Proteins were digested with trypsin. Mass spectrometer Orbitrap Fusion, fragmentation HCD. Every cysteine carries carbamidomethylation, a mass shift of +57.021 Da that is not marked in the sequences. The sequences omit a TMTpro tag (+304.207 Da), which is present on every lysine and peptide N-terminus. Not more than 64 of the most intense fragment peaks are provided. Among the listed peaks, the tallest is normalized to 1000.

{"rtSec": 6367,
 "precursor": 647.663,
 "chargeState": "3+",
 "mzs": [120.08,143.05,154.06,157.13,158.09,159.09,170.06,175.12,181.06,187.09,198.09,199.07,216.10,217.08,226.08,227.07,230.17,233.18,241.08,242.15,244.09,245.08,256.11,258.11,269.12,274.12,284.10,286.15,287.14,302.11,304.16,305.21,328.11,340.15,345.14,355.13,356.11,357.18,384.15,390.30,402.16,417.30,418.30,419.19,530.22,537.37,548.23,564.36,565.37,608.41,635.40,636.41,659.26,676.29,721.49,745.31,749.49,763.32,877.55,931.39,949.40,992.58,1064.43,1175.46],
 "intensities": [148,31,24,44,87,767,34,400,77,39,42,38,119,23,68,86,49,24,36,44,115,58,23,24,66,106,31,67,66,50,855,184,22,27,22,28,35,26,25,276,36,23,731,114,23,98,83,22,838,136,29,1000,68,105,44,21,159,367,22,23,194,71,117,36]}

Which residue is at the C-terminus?
Arginine [R].

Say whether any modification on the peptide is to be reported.
No.

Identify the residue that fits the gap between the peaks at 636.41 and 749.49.
The spacing of 113.08 matches leucine or isoleucine (L/I), whose residue mass is 113.08.

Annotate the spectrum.
- 175.12: y1 +R
- 304.16: y2 +E
- 419.19: y3 +D
- 548.23: y4 +E
- 676.29: y5 +Q
- 763.32: y6 +S
- 949.40: y7 +W
- 1064.43: y8 +D
- 418.30: b1 +I
- 565.37: b2 +F
- 636.41: b3 +A
- 749.49: b4 +L
- 877.55: b5 +Q
- 992.58: b6 +D
- 158.09: y1-NH3
- 286.15: y2-H2O
- 287.14: y2-NH3
- 402.16: y3-NH3
- 530.22: y4-H2O
- 659.26: y5-NH3
- 745.31: y6-H2O
- 931.39: y7-H2O
- 1175.46: y9-NH3
- 390.30: a1
- 537.37: a2
- 608.41: a3
- 721.49: a4
- 198.09: internal SQ-H2O
- 216.10: internal SQ
- 217.08: internal ED-CO
- 227.07: internal ED-H2O
- 242.15: internal LQ
- 244.09: internal QD
- 245.08: internal ED
- 256.11: internal WS-H2O
- 258.11: internal QE
- 274.12: internal WS
- 302.11: internal DW
- 345.14: internal SQE
- 357.18: internal LQD
- 120.08: immonium F
- 159.09: immonium W
- 305.21: tag ion

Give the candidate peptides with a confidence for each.
* IFALQDWSQEDER | 99%

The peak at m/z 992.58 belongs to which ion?
The peak at m/z 992.58 is the ion b6, which here means the first 6 residues (IFALQD), charge 1+.